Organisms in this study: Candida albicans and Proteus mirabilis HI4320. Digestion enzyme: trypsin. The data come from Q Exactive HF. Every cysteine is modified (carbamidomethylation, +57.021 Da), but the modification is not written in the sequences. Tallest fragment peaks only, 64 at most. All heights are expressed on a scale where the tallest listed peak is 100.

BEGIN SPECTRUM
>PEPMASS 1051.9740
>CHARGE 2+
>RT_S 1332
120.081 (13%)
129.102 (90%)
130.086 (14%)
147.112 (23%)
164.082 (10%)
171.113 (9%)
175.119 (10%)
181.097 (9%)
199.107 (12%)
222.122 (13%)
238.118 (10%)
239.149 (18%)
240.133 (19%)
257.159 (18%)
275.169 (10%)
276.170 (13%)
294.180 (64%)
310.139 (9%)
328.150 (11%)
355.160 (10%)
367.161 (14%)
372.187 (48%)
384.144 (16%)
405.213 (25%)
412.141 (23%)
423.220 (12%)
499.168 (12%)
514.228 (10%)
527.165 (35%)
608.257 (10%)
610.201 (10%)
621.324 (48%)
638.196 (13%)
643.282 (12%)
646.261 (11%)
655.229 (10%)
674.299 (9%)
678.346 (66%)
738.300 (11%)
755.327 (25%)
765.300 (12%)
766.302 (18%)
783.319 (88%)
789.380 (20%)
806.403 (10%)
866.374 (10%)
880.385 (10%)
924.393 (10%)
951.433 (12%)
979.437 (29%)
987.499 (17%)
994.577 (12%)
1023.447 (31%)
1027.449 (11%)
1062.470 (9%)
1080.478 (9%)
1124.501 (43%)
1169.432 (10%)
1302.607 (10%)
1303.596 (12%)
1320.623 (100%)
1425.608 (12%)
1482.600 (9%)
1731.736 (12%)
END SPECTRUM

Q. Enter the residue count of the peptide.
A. Its length is 19 residues.

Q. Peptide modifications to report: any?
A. Yes, report deamidation on N3.

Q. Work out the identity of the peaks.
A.
- y12, 1320.623
- y1-H2O, 129.102
- b7, 783.319
- y6, 678.346
- y2, 294.180
- y5, 621.324
- b3, 372.187
- y10, 1124.501
- y9, 1023.447
- b9, 979.437
- a7, 755.327
- y3-H2O, 405.213
- y1, 147.112
- internal GGCH, 412.141
- y7-NH3, 789.380
- b2-NH3, 240.133
- b2, 257.159
- b2-H2O, 239.149
- b7-NH3, 766.302
- y1-NH3, 130.086
- y2-H2O, 276.170
- imm F, 120.081
- internal PVTGCQ, 643.282
- y16, 1731.736
- y12-NH3, 1303.596
- b13, 1425.608
- internal PT, 199.107
- y3, 423.220
- b7-H2O, 765.300
- internal PTE, 328.150
- b6, 646.261
- y16²⁺, 866.374
- y7, 806.403
- b3-NH3, 355.160
- y12-H2O, 1302.607
- b8, 880.385
- b10, 1080.478
- internal PTE-H2O, 310.139
- internal PT-CO, 171.113
- b10-H2O, 1062.470
- b14, 1482.600
- internal PT-H2O, 181.097

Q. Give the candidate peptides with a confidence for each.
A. KQN[+0.9840]GGCHPVTGCQGPTEFK
Reliability: 0.99

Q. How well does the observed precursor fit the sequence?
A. That is an error of +1.2 ppm, since the calculated m/z is 1051.9728.

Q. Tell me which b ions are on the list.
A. b2, b3, b6, b7, b8, b9, b10, b13 and b14.

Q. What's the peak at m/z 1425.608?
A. The ion b13 gives the peak at m/z 1425.608; it corresponds to the first 13 residues (KQNGGCHPVTGCQ), charge 1+.

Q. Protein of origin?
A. Secreted 5'-nucleotidase (PMI0047, B4F2Y3, Proteus mirabilis), residues 125 to 143.